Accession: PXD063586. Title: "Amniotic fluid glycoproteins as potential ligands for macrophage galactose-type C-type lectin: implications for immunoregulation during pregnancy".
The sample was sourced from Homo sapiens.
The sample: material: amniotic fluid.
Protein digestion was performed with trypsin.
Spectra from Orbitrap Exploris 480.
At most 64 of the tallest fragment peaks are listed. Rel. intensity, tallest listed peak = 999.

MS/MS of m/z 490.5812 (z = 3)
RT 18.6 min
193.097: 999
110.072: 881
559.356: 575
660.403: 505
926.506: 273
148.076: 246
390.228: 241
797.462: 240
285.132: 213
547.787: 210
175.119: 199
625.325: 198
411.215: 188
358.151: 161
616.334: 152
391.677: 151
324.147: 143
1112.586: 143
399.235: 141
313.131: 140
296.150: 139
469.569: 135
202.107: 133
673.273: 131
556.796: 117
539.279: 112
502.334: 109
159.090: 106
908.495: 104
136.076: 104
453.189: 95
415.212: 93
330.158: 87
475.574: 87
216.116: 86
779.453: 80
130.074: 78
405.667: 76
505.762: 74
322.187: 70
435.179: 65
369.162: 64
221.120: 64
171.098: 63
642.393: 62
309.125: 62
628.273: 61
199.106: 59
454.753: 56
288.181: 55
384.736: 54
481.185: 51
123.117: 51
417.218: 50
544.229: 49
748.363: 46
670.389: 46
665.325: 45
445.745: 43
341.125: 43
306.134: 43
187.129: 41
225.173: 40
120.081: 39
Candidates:
1. (cam)-YHWEHTGLTLR (highly likely, 85%)
Elemental formula: C67H96N20O18 | Precursor mass error: +0.4 ppm | Protein match: Apolipoprotein B-100 (APOB, P04114) | Location: 4088-4098 | Residues whose order the peaks leave open: L8-L10
Matched peaks:
| m/z | ion |
|---|---|
| 110.072 | Imm-H |
| 136.076 | Imm-Y |
| 159.090 | Imm-W |
| 175.119 | y_1 |
| 193.097 | a_1 |
| 296.150 | int. HW-CO |
| 324.147 | int. HW |
| 330.158 | a_2 |
| 358.151 | b_2 |
| 390.228 | y_7-H2O++ |
| 399.235 | y_7++ |
| 405.667 | b_5++ |
| 417.218 | y_10+++ |
| 435.179 | int. HWE-H2O |
| 453.189 | int. HWE |
| 454.753 | y_8-H2O++ |
| 502.334 | y_4 |
| 544.229 | b_3 |
| 547.787 | y_9-H2O++ |
| 556.796 | y_9++ |
| 559.356 | y_5 |
| 625.325 | y_10++ |
| 642.393 | y_6-H2O |
| 660.403 | y_6 |
| 673.273 | b_4 |
| 779.453 | y_7-H2O |
| 797.462 | y_7 |
| 908.495 | y_8-H2O |
| 926.506 | y_8 |
| 1112.586 | y_9 |